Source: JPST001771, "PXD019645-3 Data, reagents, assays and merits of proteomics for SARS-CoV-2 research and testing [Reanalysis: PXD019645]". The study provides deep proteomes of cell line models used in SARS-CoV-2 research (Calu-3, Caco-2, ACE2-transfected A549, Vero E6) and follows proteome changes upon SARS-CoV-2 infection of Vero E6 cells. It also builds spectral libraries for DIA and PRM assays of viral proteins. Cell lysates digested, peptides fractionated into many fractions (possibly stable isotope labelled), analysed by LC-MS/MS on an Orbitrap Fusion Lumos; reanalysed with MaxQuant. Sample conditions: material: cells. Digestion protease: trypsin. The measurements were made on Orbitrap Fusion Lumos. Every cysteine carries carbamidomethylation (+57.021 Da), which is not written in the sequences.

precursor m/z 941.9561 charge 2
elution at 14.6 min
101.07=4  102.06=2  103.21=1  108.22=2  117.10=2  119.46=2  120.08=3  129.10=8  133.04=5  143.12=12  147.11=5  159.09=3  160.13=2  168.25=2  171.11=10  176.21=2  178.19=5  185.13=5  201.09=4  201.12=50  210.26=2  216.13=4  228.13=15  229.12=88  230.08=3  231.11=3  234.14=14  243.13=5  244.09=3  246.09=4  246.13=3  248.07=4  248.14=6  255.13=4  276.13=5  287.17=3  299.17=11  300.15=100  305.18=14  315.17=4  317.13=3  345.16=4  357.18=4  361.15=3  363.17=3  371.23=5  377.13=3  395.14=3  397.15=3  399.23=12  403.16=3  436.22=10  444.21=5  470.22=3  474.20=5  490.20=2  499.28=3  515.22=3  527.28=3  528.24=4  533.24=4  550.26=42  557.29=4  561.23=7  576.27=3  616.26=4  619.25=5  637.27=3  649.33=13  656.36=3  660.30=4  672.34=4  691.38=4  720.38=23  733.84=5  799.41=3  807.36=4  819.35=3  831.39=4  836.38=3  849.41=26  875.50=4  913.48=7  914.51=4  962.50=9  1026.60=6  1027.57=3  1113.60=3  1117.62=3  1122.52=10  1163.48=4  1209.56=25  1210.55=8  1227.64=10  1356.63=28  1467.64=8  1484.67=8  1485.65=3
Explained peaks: y1 +K 147.11, y2 +S 234.14, y3 +A 305.18, y4 +M 436.22, y5 +N 550.26, y6 +V 649.33, y7 +A 720.38, y8 +E 849.41, y9 +I 962.50, y10 +C 1122.52, y11 +S 1209.56, y12 +F 1356.63, y13 +Q 1484.67, b2 +DL 229.12, b3 +A 300.15, b4 +V 399.23, b5 +Q 527.28, y1-H2O 129.10, y2-H2O 216.13, y3-H2O 287.17, y5-NH3 533.24, y13-NH3 1467.64, y13-H2O 2+ 733.84, a2 201.12, a4 371.23, a5 499.28, internal-AV-CO 143.12, internal-AV 171.11, internal-LA 185.13, internal-EA 201.09, internal-VQ 228.13, internal-IE 243.13, internal-NM 246.09, internal-SC 248.07, internal-QF-CO 248.14, internal-QF 276.13, internal-AVQ 299.17, internal-NMA 317.13, internal-VNM 345.16, internal-SCI 361.15, internal-QFS 363.17, internal-FSC-H2O 377.13, internal-FSC 395.14, internal-CIEA 474.20, internal-SCIE 490.20, Imm-Q 101.07, Imm-E 102.06, Imm-F 120.08, Imm-C(cam) 133.04
ID: DLAVQFSCIEAVNMASK (almost certain)
Formula: C80H131N21O27S2
Calculated mass: 1881.8965 Da
Mass error: +0.6 ppm
Explained intensity: 78%
Cleavages seen: 15 of 16
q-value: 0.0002